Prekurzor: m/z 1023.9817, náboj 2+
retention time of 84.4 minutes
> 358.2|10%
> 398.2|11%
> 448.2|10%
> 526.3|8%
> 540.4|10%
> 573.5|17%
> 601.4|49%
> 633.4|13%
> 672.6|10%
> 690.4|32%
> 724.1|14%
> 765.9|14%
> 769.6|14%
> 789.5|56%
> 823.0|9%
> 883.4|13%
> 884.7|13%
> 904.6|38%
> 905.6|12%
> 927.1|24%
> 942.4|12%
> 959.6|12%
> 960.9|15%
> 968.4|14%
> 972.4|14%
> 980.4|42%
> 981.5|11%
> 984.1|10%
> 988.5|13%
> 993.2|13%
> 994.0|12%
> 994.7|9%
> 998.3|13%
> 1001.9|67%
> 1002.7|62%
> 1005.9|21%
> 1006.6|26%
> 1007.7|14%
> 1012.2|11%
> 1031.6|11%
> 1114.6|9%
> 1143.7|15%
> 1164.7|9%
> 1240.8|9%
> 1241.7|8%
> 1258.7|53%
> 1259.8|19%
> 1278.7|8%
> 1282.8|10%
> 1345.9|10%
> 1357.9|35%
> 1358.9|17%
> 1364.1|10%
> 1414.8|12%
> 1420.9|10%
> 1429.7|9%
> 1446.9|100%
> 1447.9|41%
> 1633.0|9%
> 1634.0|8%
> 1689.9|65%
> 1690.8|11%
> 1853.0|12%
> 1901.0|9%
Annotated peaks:
m/z 633.4: y7+
m/z 690.4: y8+ +G
m/z 789.5: y9+ +V
m/z 904.6: y10+ +D
m/z 1164.7: y12+ +FL
m/z 1278.7: y13+ +N
m/z 1446.9: y15+ +PA
m/z 724.1: y15++
m/z 1633.0: y17+ +GE
m/z 1689.9: y18+ +G
m/z 1853.0: y19+ +Y
m/z 927.1: y19++
m/z 358.2: b2+ +(cam)-HY
m/z 601.4: b5+ +GGE
m/z 883.4: b8+ +PAN
m/z 1143.7: b10+ +FL
m/z 1258.7: b11+ +D
m/z 1357.9: b12+ +V
m/z 1414.8: b13+ +G
m/z 1901.0: b19+
m/z 672.6: y8-H2O+
m/z 1240.8: b11-H2O+
m/z 573.5: a5+
m/z 905.6: y10+ iso1
m/z 1259.8: b11+ iso1
m/z 1358.9: b12+ iso1
m/z 1447.9: y15+ iso1
m/z 1634.0: y17+ iso1
m/z 1690.8: y18+ iso1
Candidate: (cam)-HYGGEPANFLDVGGGATAEK (confidence 80%); or H(cam)YGGEPANFLDVGGGATAEK (confidence 10%)
Species: Bacillus subtilis
Neutral mass: 2045.949 Da

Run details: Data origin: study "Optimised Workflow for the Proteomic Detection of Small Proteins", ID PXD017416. The biological source of the sample is Bacillus subtilis subsp. subtilis str. 168. The sample: strain: 168 trp+; material: cells; extract: Lys-C digest; method: LTQ Orbitrap Elite, CID. Precursor fragmentation: CID. Fragments were measured at unit resolution, so match them within 0.5 m/z.